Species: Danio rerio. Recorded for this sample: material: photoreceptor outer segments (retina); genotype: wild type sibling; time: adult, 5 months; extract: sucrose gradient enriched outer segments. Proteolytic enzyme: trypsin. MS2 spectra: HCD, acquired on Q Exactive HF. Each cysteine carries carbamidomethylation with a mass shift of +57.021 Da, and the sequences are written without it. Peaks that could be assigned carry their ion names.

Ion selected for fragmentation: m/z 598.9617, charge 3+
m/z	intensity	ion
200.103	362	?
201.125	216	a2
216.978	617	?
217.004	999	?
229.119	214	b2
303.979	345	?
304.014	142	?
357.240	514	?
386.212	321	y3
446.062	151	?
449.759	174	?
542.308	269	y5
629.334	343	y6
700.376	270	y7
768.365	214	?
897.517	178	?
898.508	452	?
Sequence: VETIGDAYM(+15.99)VASGVPNR, strong
Modifications: oxidation on M9; Elemental formula: C76H123N21O27S; Calculated mass: 1793.8618 Da; Cleavages seen: 5 of 16; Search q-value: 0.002; Protein match: Retinal guanylyl cyclase 1 isoform X1 (gucy2d, A0AC58JH69); Protein positions: 962-978; Taxon: Danio rerio; Observed mass: 1793.863 Da